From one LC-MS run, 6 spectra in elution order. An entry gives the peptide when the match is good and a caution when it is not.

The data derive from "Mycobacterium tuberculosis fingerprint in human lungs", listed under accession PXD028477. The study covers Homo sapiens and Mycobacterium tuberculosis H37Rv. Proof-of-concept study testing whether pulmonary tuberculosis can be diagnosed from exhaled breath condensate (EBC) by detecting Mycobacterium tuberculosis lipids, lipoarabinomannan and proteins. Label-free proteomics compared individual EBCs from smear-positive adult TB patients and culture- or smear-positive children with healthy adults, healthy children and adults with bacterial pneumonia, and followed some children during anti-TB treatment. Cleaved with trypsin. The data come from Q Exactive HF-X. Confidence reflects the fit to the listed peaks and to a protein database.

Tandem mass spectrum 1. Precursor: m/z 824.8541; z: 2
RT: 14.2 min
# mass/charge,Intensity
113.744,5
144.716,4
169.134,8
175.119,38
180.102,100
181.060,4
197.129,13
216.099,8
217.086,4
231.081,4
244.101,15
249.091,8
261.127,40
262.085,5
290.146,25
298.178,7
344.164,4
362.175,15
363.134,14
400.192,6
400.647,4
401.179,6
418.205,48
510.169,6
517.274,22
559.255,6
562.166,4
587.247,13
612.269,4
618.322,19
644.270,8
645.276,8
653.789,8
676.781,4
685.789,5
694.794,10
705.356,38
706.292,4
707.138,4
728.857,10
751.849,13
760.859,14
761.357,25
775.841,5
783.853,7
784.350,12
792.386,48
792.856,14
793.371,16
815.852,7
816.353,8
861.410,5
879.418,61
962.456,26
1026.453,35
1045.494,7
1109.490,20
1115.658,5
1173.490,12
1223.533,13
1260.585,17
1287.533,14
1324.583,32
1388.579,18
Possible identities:
#1 LM(+15.99)TNM(+31.99)MSSSTVQDR (0.45)
#2 LM(+15.99)TNMM(+31.99)SSSTVQDR (0.45)
Same sequence; the site is what is uncertain.
Protein: L-gulono-1,4-lactone dehydrogenase (Rv1771, P9WIT3)
Protein's organism: Mycobacterium tuberculosis
Marked peaks (first sequence):
175.119  y1+
197.129  b2-CH4SO+
216.099  internal TN
231.081  internal M(+15.99)T-H2O
249.091  internal M(+15.99)T
261.127  b2+
290.146  y2+
298.178  b3-CH4SO+
344.164  b3-H2O+
362.175  b3+
363.134  internal M(+15.99)TN
400.192  y3-H2O+
401.179  y3-NH3+
418.205  y3+
510.169  internal TNM(+31.99)M
517.274  y4+
587.247  y10++
618.322  y5+
644.270  y11++
685.789  y12-H2O++
694.794  y12++
705.356  y6+
706.292  b6-CH4SO+
792.386  y7+
792.856  p-CH4SO++
815.852  p-H2O++
816.353  p-H2O++ iso1
861.410  y8-H2O+
879.418  y8+
1173.490  y10+
1287.533  y11+
1388.579  y12+

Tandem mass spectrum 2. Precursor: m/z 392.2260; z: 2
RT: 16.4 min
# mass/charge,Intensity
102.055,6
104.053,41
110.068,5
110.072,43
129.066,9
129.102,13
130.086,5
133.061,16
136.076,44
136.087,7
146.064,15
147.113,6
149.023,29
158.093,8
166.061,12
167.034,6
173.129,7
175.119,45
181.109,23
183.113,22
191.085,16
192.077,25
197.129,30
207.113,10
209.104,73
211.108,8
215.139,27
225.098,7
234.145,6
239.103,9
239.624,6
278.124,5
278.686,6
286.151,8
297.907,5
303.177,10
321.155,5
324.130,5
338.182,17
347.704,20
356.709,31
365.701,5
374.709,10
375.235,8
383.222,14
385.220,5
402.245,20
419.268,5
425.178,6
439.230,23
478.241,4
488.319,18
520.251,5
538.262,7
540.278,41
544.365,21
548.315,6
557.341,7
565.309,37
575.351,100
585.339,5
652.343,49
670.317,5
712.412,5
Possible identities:
#1 AHSLSLR (0.99)
Formula: C33H58N12O10
Intensity explained: 39%
Backbone bonds with an ion: 5 of 6
Protein: Ketol-acid reductoisomerase (NADP(+)) (ilvC, P9WKJ7)
Protein's organism: Mycobacterium tuberculosis
Marked peaks:
110.072  imm H
158.093  y1-NH3+
175.119  y1+
181.109  a2+
209.104  b2+
239.624  b5-H2O++
278.124  b3-H2O+
338.182  internal HSL
347.704  y6-H2O++
356.709  y6++
375.235  y3+
383.222  p-H2O++
478.241  b5-H2O+
488.319  y4+
557.341  y5-H2O+
575.351  y5+
712.412  y6+

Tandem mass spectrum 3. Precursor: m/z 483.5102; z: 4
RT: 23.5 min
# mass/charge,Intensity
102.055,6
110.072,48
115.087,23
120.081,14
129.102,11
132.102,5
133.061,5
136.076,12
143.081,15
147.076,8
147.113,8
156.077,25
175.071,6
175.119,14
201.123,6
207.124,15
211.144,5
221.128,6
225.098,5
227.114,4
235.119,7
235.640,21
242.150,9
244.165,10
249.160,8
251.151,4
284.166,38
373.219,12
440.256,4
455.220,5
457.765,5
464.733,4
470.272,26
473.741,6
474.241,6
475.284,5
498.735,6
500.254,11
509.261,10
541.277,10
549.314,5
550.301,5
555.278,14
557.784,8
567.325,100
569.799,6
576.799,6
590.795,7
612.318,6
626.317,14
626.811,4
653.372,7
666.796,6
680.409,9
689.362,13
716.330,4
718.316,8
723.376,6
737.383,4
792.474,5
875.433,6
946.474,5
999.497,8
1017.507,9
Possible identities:
#1 AALSHHLDTAPHLPPPTR (0.99)
Formula: C86H135N27O24
Intensity explained: 62%
Backbone bonds with an ion: 9 of 17
Protein: Alkyl hydroperoxide reductase Rv2159c (Rv2159c, O06218)
Protein's organism: Mycobacterium tuberculosis
Marked peaks:
110.072  imm H
115.087  a2+
143.081  b2+
175.119  y1+
201.123  internal LS
207.124  internal PH-CO
211.144  internal LP
225.098  internal SH
235.119  internal PH
235.640  y4++
251.151  internal HL
284.166  y5++
373.219  y3+
457.765  y8++
464.733  b9-H2O++
470.272  y4+
473.741  b9++
474.241  b9++ iso1
500.254  b10-H2O++
509.261  b10++
549.314  y5-H2O+
550.301  y5-NH3+
557.784  b11++
567.325  y5+
626.317  b12++
680.409  y6+
946.474  b9+
999.497  b10-H2O+
1017.507  b10+

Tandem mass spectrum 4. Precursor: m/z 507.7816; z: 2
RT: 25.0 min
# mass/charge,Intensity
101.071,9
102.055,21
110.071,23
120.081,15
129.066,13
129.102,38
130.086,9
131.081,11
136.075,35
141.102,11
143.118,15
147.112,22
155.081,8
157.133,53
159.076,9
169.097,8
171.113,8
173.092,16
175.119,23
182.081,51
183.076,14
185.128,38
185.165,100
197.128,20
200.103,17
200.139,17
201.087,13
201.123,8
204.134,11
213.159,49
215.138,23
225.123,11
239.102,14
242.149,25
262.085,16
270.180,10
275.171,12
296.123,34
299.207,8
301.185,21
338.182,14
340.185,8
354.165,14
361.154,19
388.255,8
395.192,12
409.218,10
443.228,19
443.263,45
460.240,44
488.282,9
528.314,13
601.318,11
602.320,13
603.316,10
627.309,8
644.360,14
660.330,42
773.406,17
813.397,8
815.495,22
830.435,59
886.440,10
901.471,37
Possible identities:
#1 IAGLGDNVAGK (0.99)
Formula: C43H75N13O15
Intensity explained: 28%
Backbone bonds with an ion: 8 of 10
Protein: Conserved protein (Rv1769, O06802)
Protein's organism: Mycobacterium tuberculosis
Marked peaks:
129.102  y1-H2O+
130.086  y1-NH3+
147.112  y1+
157.133  a2+
185.128  b2+
204.134  y2+
242.149  b3+
275.171  y3+
488.282  y5+
660.330  y7+
773.406  y8+
830.435  y9+
901.471  y10+

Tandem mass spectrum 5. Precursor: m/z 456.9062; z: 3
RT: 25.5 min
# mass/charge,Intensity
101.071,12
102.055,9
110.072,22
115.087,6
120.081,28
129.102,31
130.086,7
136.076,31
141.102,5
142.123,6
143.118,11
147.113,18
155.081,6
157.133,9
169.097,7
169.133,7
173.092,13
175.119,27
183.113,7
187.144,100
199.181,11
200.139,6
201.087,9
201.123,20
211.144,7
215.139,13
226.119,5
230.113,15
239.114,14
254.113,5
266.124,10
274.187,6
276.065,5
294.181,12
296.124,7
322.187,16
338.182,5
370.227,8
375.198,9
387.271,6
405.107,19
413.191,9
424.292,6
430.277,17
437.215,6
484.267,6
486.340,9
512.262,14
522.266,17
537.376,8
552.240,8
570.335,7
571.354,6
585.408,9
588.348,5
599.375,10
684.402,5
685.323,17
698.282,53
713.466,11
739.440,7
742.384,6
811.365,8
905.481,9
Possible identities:
#1 AGHFVPGN(+0.98)GTGVVR (0.95)
Formula: C60H93N19O18
Intensity explained: 20%
Backbone bonds with an ion: 7 of 13
Protein: Bifunctional apolipoprotein N-acyltransferase/polyprenol monophosphomannose synthase (ppm1, O53493)
Protein's organism: Mycobacterium tuberculosis
Marked peaks:
101.071  a2+
110.072  imm H
120.081  imm F
175.119  y1+
266.124  b3+
274.187  y2+
413.191  b4+
430.277  y4+
484.267  a5+
512.262  b5+
570.335  y6-H2O+
588.348  y6+
742.384  y8-H2O+

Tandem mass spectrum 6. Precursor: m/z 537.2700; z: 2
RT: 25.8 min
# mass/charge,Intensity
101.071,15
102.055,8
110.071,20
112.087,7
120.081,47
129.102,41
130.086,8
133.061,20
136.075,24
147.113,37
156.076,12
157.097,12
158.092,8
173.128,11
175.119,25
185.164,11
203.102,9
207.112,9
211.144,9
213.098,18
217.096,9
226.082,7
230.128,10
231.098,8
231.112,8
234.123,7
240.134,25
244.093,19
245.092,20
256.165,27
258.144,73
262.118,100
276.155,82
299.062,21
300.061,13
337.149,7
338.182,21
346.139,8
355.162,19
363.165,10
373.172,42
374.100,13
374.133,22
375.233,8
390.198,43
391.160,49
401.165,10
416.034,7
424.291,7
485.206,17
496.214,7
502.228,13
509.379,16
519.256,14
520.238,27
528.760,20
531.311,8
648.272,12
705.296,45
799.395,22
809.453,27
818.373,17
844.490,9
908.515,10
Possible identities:
#1 VGVIGYGSQGH (0.99)
Formula: C47H72N14O15
Intensity explained: 21%
Backbone bonds with an ion: 7 of 10
Protein: Ketol-acid reductoisomerase (NADP(+)) (ilvC, P9WKJ7)
Protein's organism: Mycobacterium tuberculosis
Marked peaks:
101.071  imm Q
110.071  imm H
129.102  a2+
136.075  imm Y
156.076  y1+
157.097  b2+
213.098  y2+
256.165  b3+
485.206  y5+
528.760  p-NH3++
648.272  y6+
705.296  y7+
818.373  y8+